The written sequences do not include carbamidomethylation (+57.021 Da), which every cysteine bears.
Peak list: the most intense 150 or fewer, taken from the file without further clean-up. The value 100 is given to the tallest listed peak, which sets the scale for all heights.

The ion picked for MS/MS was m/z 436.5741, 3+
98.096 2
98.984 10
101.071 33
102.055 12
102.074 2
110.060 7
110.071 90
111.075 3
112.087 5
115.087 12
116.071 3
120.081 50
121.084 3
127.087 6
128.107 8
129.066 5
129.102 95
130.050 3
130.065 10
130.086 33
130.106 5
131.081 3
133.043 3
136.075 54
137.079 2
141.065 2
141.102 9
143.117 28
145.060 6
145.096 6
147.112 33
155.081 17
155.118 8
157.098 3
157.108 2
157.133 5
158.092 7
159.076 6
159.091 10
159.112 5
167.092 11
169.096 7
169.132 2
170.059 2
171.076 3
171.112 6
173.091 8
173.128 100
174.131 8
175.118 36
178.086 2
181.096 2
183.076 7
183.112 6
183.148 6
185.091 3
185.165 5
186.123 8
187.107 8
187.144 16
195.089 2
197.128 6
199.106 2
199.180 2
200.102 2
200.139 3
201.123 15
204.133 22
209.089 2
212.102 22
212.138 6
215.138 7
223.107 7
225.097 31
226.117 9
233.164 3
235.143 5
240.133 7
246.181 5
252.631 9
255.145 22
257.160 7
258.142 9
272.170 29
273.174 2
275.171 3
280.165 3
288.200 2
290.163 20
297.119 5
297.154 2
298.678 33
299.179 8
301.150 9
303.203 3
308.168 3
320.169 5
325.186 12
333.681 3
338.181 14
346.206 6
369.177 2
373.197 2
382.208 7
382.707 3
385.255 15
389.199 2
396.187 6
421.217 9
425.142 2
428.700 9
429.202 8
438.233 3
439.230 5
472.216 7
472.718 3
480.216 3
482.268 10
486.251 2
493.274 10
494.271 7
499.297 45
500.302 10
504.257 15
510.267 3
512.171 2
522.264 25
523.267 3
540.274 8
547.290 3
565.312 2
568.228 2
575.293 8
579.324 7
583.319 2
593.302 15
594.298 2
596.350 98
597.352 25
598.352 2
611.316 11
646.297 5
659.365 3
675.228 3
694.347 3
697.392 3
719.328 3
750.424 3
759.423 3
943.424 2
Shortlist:
- HSITTATPNLPR (confidence 0.99)
Chemical formula: C56H94N18O18 | Mass error: +0.9 ppm | Share of listed intensity explained: 38% | Bond coverage: 10 of 11 | Precursor neutral mass: 1306.700 Da | Order not shown by the fragments: H1-S2
Fragment matches: 596.350 is y5 | 110.071 is H immonium | 499.297 is y4 | 175.118 is y1 | 298.678 is y5++ | 225.097 is b2 | 272.170 is y2 | 597.352 is y5 iso1 | 522.264 is b5-H2O | 255.145 is y2-NH3 | 290.163 is y5-NH3++ | 593.302 is b6-H2O | 385.255 is y3 | 338.181 is b3 | 325.186 is int(PNL) | 611.316 is b6 | 482.268 is y4-NH3 | 500.302 is y4 iso1 | 421.217 is b4-H2O | 299.179 is y5++ iso1 | 540.274 is b5 | 579.324 is y5-NH3 | 158.092 is y1-NH3 | 439.230 is b4 | 320.169 is b3-H2O | 112.087 is R-NH3 immonium | 697.392 is y6 | 111.075 is H immonium iso1 | 750.424 is y7-H2O | 694.347 is b7-H2O | 523.267 is b5-H2O iso1 | 273.174 is y2 iso1 | 583.319 is a6 | 297.154 is b6-H2O++ | 157.108 is y1-H2O | 598.352 is y5 iso2

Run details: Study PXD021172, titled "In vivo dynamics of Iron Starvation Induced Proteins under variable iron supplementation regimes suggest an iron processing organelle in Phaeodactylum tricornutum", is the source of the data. Origin (species): Phaeodactylum tricornutum. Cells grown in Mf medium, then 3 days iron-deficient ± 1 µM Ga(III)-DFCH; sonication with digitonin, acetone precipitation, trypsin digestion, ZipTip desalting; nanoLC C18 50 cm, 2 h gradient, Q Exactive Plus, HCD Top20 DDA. Sample details: material: cells. The digest was prepared with trypsin. MS used: Q Exactive Plus.